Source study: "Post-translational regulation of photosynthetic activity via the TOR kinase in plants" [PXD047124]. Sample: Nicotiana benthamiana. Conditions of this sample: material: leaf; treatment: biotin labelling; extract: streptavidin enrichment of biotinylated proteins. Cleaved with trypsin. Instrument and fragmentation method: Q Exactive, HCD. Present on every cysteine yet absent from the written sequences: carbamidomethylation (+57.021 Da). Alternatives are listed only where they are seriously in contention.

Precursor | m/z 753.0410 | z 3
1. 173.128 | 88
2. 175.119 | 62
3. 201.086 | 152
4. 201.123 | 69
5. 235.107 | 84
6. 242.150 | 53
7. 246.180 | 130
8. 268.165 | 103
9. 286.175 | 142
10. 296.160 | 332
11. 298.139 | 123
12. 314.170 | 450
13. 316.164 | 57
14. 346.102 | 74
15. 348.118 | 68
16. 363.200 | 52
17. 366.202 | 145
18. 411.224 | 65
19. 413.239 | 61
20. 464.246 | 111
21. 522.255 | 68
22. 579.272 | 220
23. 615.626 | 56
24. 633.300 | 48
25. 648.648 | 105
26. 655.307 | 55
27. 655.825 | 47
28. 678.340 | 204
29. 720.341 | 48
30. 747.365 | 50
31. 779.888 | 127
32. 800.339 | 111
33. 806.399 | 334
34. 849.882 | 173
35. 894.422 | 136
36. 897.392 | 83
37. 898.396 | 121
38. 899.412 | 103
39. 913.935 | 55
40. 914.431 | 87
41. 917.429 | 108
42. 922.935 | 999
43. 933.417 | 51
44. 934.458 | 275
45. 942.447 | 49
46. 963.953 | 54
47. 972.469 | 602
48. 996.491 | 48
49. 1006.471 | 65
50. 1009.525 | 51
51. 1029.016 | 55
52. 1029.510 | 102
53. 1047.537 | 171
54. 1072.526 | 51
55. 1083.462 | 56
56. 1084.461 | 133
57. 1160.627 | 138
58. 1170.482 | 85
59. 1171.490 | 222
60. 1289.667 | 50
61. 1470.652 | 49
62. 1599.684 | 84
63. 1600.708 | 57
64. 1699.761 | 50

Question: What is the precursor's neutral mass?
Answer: By the relation M = (m/z − 1.00728) × 3, M is 2256.101 Da.

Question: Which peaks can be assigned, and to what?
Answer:
173.128 → internal SL-CO
201.086 → b2
201.123 → internal SL
246.180 → y2
286.175 → a3
296.160 → b3-H2O
314.170 → b3
413.239 → b4
633.300 → y5
648.648 → y17+++
720.341 → y6
747.365 → prec-NH3+++
779.888 → y12++
894.422 → y15++
913.935 → y16-H2O++
914.431 → y16-NH3++
922.935 → y16++
963.953 → y17-NH3++
972.469 → y17++
996.491 → y8
1006.471 → b18++
1029.016 → y18++
1029.510 → y18++ isotope
1072.526 → y19++

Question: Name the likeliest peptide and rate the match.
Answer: (+42.01)-ASLVGGGDKYRDYLSEEEVK (high, 99%)